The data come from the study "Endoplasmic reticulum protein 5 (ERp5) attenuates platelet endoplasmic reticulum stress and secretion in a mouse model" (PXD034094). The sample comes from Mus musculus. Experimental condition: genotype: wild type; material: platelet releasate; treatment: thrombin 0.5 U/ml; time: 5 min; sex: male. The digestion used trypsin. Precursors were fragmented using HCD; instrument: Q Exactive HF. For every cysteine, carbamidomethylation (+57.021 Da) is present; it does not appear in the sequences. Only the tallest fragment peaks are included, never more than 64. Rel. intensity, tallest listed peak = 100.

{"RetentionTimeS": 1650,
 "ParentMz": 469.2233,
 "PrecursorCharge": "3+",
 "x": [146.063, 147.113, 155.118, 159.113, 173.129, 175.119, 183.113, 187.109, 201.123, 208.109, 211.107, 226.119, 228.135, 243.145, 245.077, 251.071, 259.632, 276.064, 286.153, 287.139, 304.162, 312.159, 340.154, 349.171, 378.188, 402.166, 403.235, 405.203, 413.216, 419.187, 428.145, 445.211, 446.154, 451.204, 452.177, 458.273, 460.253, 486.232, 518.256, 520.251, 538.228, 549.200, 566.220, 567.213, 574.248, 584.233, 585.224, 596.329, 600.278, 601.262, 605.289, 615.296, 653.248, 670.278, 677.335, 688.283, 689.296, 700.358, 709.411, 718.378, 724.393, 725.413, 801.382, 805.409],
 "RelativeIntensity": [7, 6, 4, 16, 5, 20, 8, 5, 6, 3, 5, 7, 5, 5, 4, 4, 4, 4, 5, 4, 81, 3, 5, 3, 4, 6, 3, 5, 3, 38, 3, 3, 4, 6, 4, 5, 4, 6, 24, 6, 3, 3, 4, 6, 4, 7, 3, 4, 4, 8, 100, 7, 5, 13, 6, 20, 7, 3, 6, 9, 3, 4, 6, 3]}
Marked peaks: 175.119 y1, 304.162 y2, 419.187 y3, 518.256 y4, 259.632 y4 2+, 605.289 y5, 718.378 y6, 805.409 y7, 243.145 b2, 486.232 b4, 601.262 b5, 688.283 b6, 801.382 b7, 286.153 y2-H2O, 287.139 y2-NH3, 402.166 y3-NH3, 700.358 y6-H2O, 226.119 b2-NH3, 584.233 b5-NH3, 670.278 b6-H2O, 159.113 SV-CO internal, 173.129 SL-CO internal, 183.113 SL-H2O internal, 187.109 SV internal, 201.123 SL internal, 245.077 ED internal, 446.154 NEDS internal
Match: NKNEDSLSVDER (99%)
Theoretical neutral mass: 1404.6481 Da | Mass error: -0.0 ppm | Explained intensity: 72% | Protein: Complement component C6 (C6, E9Q6D8) | Species: Mus musculus | Measured neutral mass: 1404.648 Da | Residues the ladder does not order: N1-K2, N3-E4